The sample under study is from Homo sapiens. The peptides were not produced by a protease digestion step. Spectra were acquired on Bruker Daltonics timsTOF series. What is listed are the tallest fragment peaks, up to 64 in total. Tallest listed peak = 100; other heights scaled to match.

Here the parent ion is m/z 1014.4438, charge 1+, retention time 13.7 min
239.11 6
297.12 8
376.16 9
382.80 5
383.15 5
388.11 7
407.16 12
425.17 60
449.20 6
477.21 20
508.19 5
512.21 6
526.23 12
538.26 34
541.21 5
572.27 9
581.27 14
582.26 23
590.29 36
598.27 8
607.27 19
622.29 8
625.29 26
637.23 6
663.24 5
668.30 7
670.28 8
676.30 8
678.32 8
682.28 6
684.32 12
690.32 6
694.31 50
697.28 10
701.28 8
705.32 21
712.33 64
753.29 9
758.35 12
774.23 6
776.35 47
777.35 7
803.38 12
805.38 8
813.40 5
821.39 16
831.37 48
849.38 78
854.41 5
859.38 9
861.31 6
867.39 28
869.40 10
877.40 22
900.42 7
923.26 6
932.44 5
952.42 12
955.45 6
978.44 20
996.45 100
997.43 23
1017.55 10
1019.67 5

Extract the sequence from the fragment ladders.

Since the precursor at m/z 1014.4438 has charge 1+, its neutral mass is 1013.437 Da.

y series, read from the C-terminus, beginning at water plus a proton (19.018):
y? 477.21: +458.19 = an unresolved gap
y? 590.29: +113.08 = L/I
y? 705.32: +115.03 = D
y? 776.35: +71.03 = A
y? 877.40: +101.05 = T
The gap from the last y ion to the whole peptide (MH+) is 137.04, which corresponds to H

b ions read from the N-terminal end; the starting point is a proton (1.007):
b2 239.11: +238.10 = a mass that would fit H + T
b? 425.17: +186.06 = a mass that would fit W, or A + D, or E + G
b? 538.26: +113.09 = L/I
b? 625.29: +87.03 = S
b? 712.33: +87.04 = S
b? 849.38: +137.05 = H
From the end of the b ladder to the whole peptide (MH+, less water): 147.05 = F

The peptide assignment is HTADISSHF, for which the calculated mass is 1013.457 Da. Telling L from I takes more than these masses.

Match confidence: 90%
Interpreted peaks:
y4	477.21
y5	590.29
y6	705.32
y7	776.35
y8	877.40
b2	239.11
b4	425.17
b5	538.26
b6	625.29
b7	712.33
b8	849.38
y5-H2O	572.27
y7-H2O	758.35
y8-H2O	859.38
b4-H2O	407.16
b6-H2O	607.27
b7-H2O	694.31
b8-H2O	831.37
a7	684.32
a8	821.39
prec-H2O	996.45
prec-NH3	997.43
y7 iso1	777.35